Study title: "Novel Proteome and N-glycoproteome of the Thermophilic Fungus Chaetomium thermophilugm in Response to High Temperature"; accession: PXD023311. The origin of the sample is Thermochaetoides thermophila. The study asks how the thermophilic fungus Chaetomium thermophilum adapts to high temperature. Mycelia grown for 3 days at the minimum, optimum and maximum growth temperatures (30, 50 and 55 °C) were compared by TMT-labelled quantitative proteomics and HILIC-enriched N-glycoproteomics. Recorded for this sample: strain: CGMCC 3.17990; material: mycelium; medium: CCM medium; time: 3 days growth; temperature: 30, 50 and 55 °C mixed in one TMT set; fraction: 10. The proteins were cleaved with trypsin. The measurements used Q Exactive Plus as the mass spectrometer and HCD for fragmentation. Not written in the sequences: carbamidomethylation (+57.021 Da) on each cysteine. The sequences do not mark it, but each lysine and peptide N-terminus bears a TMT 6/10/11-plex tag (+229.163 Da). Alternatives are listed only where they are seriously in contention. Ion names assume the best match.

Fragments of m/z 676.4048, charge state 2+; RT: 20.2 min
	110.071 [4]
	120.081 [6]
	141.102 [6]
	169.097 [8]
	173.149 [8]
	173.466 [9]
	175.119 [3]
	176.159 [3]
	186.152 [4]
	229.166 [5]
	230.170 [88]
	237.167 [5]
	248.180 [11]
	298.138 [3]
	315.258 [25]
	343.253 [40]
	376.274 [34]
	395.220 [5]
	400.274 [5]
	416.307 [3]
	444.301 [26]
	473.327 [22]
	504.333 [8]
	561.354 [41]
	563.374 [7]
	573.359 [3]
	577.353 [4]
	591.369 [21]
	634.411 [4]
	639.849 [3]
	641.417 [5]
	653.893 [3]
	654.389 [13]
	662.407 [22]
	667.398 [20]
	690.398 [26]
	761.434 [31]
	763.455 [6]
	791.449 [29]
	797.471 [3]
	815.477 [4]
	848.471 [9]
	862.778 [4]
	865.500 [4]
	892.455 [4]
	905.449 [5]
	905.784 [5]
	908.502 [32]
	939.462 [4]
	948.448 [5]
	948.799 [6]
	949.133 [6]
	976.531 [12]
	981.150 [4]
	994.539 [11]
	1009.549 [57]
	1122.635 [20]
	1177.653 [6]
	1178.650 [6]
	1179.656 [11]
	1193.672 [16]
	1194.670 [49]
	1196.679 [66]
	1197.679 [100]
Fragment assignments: 376.274 (y1); 504.333 (y2); 561.354 (y3); 690.398 (y4); 761.434 (y5); 908.502 (y6); 1009.549 (y7); 343.253 (b1); 444.301 (b2); 591.369 (b3); 662.407 (b4); 791.449 (b5); 848.471 (b6); 976.531 (b7); 573.359 (b3-H2O); 315.258 (a1); 416.307 (a2); 563.374 (a3); 634.411 (a4); 763.455 (a5); 667.398 (prec-H2O++); 120.081 (imm(F)); 230.170 (intact tag)
Peptide call: LTFAEGQK [99%]
Chemical formula: C56[13C]8H104N12[15N]2O17; Intensity explained: 54%; Source protein: Probable aspartate--tRNA ligase, cytoplasmic (CTHT_0014660, G0S1S7); Location: 436-443; Observed mass: 1350.795 Da; Order taken from the database: none